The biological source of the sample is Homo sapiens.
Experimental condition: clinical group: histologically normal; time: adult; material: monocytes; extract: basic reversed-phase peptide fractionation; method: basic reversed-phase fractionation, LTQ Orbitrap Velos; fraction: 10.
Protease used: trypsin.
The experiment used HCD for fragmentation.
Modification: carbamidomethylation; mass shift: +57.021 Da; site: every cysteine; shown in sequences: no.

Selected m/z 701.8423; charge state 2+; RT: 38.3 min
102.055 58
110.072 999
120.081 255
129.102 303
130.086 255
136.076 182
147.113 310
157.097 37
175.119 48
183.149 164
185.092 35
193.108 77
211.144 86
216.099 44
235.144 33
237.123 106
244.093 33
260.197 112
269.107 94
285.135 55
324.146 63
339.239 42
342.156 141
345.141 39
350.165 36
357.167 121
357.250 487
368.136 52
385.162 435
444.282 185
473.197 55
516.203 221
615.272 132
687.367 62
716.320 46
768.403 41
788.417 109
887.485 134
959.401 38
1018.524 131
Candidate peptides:
- [+43.0058]-GFHMVTNESPLK | 99%
Modified residues: carbamylation on the N-terminus
Molecular formula: C61H95N17O19S
Theoretical neutral mass: 1401.6711 Da
Precursor mass error: -0.7 ppm
Explained intensity: 86%
Bonds covered: 8 of 11
Taxon: Homo sapiens
Observed mass: 1401.670 Da
Order not fixed by the main ion series: G1-H3, N7-E8
Ions assigned:
102.055 → immonium E
110.072 → immonium H
120.081 → immonium F
129.102 → y1-H2O
130.086 → y1-NH3
147.113 → y1
157.097 → int SP-CO
183.149 → int PL-CO
185.092 → int SP
211.144 → int PL
216.099 → int TN
244.093 → int NE
260.197 → y2
269.107 → int HM
285.135 → int FH
339.239 → y3-H2O
345.141 → int TNE
357.167 → a3
357.250 → y3
385.162 → b3
444.282 → y4
516.203 → b4
615.272 → b5
687.367 → y6
716.320 → b6
788.417 → y7
887.485 → y8
959.401 → b8
1018.524 → y9